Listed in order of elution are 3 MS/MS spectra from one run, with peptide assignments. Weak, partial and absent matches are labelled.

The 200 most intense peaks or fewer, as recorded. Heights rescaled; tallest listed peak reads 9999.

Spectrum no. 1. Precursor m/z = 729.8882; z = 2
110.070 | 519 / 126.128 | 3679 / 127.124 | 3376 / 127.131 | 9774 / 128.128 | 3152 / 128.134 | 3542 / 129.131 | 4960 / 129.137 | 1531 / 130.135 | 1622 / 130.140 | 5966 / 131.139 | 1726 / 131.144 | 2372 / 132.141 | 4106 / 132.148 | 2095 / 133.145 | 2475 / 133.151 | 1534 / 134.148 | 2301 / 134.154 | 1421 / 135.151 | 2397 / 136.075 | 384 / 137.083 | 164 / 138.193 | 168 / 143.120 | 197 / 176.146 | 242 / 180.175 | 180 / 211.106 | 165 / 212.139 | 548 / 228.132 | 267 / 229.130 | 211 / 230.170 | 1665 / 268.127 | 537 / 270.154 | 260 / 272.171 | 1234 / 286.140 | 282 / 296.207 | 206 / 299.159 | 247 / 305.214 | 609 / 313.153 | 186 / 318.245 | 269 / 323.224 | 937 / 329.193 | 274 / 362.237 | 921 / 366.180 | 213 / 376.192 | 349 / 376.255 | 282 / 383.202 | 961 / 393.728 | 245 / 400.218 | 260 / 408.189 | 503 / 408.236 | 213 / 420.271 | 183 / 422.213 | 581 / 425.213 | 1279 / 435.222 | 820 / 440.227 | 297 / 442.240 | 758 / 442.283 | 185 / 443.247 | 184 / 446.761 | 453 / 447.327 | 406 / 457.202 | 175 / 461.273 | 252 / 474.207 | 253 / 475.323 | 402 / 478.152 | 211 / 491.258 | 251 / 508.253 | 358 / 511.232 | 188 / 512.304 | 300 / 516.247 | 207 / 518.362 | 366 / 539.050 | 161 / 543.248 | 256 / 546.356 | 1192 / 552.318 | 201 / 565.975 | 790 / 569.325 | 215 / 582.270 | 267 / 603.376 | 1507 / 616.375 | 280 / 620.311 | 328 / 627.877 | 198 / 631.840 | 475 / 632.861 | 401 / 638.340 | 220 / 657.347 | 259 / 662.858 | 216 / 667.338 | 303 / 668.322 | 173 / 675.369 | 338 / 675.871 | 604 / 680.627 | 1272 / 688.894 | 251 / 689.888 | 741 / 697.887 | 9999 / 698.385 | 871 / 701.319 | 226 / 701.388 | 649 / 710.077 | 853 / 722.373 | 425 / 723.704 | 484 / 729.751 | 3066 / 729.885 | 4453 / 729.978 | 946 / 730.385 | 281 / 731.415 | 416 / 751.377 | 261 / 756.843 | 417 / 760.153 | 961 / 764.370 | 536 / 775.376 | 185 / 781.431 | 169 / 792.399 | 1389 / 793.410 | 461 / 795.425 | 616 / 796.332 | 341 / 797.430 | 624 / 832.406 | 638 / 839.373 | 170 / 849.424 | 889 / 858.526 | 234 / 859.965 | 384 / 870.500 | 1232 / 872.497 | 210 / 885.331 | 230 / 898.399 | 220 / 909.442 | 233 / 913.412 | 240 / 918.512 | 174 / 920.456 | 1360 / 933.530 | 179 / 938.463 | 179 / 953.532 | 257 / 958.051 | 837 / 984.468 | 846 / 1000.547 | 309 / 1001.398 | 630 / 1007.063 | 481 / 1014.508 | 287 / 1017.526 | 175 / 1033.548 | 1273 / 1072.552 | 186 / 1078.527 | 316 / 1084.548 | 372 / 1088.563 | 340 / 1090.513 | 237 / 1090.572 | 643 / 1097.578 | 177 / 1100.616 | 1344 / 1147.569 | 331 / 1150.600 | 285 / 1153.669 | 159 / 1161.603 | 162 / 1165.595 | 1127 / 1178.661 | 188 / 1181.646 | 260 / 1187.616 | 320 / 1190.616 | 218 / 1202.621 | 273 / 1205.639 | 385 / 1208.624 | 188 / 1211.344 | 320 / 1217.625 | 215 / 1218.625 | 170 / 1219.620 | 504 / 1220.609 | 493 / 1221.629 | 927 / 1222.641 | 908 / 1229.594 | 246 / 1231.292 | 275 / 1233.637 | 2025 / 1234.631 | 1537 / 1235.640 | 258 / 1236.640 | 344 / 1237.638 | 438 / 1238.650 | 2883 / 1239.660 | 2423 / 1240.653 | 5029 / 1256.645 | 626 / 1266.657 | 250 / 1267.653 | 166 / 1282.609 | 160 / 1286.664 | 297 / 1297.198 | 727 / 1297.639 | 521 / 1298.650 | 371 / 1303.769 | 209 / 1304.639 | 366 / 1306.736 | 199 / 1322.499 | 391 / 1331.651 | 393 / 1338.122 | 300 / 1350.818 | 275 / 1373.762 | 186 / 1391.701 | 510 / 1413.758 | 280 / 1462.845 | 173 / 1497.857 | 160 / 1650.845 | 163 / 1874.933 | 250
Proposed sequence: no peptide assigned

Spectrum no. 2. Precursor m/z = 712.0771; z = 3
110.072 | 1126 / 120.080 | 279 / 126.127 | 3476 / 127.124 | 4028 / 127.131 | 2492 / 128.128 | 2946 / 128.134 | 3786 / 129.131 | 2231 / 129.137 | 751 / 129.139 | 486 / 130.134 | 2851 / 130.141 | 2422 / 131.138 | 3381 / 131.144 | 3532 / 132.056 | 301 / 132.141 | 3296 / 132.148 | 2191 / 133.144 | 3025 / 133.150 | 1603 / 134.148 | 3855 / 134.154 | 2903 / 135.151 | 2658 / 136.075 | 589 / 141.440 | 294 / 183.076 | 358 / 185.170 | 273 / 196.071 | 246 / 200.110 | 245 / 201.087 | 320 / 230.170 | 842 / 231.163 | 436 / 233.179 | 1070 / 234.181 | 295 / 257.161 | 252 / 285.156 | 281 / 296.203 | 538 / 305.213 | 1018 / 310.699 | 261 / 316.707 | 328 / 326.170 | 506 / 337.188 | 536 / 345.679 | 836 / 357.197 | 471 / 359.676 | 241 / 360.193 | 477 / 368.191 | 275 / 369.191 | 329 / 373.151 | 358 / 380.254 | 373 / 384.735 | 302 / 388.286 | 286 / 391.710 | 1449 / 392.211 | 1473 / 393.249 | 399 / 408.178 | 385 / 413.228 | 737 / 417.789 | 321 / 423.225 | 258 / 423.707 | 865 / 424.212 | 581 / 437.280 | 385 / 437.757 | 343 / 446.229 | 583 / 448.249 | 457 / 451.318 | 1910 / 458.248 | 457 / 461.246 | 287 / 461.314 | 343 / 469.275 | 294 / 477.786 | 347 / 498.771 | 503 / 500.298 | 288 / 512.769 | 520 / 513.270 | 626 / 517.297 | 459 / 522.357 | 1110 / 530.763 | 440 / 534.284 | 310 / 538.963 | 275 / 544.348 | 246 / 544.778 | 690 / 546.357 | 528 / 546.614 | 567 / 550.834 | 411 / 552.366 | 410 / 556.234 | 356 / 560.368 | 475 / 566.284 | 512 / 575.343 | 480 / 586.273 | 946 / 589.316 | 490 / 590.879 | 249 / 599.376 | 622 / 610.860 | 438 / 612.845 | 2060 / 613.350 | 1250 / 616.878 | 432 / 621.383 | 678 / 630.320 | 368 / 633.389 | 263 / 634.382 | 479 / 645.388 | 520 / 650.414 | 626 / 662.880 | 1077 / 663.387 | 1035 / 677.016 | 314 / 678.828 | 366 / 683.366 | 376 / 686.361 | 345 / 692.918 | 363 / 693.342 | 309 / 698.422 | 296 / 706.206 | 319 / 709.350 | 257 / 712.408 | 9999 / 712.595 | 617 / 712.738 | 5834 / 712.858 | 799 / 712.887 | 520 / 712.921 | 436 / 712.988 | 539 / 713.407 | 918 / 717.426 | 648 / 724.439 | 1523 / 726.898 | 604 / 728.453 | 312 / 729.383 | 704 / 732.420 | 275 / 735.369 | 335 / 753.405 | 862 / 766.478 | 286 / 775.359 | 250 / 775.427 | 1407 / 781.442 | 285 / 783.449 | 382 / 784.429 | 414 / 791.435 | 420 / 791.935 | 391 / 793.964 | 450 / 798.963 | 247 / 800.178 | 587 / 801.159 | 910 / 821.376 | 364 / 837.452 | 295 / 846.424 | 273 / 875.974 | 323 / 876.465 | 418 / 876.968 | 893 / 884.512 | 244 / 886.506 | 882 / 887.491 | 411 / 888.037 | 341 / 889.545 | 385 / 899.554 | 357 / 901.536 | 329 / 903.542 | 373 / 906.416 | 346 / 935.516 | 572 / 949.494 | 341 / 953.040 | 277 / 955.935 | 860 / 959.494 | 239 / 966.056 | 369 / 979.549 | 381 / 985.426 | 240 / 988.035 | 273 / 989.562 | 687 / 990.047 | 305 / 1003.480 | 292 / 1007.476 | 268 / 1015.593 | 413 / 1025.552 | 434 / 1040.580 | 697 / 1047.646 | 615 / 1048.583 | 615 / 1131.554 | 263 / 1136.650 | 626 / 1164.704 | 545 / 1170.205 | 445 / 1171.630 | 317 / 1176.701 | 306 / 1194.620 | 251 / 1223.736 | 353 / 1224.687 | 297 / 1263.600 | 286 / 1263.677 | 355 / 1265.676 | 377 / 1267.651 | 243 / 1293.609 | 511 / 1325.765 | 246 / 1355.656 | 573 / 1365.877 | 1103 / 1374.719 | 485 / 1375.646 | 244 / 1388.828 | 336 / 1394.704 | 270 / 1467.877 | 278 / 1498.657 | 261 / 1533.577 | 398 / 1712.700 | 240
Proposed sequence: unknown

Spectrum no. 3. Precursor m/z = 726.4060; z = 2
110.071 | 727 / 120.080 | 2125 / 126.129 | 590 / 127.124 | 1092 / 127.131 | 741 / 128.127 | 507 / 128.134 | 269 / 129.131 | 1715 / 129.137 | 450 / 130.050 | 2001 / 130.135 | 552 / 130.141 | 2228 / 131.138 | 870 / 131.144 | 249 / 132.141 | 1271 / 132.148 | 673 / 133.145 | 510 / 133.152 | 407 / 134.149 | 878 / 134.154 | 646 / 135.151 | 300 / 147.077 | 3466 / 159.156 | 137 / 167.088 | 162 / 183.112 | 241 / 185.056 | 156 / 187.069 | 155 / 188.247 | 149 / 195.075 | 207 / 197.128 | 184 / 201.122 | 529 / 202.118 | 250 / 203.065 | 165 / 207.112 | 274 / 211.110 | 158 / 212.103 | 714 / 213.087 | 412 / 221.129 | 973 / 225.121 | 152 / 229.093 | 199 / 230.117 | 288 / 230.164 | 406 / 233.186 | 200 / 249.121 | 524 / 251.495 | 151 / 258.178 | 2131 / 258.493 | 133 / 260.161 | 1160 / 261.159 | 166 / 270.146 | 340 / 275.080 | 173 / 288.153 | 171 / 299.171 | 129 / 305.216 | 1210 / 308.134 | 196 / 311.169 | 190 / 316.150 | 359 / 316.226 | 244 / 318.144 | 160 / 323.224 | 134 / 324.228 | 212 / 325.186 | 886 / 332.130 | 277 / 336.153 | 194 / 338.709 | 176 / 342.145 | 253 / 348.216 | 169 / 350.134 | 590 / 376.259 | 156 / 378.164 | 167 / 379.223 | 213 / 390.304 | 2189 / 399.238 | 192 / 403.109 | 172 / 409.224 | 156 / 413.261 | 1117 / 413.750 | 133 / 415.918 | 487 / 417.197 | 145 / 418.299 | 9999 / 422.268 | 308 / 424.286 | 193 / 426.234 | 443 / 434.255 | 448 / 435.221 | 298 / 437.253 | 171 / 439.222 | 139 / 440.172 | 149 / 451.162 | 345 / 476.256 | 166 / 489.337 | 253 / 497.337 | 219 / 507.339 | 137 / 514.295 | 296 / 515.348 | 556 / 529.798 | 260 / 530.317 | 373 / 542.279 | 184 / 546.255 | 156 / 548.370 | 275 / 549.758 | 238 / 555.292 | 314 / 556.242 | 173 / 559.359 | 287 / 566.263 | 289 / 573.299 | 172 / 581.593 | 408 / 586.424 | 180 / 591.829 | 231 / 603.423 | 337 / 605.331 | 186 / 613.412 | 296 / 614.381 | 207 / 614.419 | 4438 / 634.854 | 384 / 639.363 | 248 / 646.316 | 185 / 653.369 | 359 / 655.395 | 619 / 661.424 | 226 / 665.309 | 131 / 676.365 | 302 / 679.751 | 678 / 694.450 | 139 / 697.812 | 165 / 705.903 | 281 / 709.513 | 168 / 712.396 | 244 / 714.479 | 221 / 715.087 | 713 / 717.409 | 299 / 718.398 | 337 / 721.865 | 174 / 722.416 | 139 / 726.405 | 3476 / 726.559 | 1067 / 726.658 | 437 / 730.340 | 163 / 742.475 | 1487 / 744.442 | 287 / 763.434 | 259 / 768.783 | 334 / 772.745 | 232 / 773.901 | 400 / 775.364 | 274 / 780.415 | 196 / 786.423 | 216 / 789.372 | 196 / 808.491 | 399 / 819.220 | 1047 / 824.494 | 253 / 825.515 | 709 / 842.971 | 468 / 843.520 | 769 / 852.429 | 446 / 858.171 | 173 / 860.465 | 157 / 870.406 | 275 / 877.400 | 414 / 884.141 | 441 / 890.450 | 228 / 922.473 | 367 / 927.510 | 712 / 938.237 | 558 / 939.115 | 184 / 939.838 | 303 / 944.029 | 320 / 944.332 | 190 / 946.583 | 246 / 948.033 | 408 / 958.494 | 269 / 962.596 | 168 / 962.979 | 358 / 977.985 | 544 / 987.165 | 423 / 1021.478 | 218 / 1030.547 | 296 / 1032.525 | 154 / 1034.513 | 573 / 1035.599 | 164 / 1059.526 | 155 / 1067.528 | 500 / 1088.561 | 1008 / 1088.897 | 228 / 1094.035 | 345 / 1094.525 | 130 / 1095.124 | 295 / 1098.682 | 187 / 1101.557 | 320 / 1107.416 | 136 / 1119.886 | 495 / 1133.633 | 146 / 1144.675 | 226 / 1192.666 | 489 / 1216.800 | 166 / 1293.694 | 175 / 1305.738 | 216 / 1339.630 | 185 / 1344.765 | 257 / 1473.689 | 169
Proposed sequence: no peptide assigned

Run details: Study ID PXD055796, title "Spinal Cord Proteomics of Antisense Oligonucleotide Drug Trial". Derived from Homo sapiens. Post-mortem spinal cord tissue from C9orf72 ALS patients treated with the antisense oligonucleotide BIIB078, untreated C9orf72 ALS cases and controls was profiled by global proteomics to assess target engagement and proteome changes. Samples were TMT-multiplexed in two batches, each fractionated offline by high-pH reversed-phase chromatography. Experimental condition: run type: fraction series; material: spinal cord tissue; extract: high-pH reversed-phase peptide fraction; fraction: 86. The protein sample was treated with trypsin for digestion. MS instrument: Orbitrap Astral | fragmentation: HCD.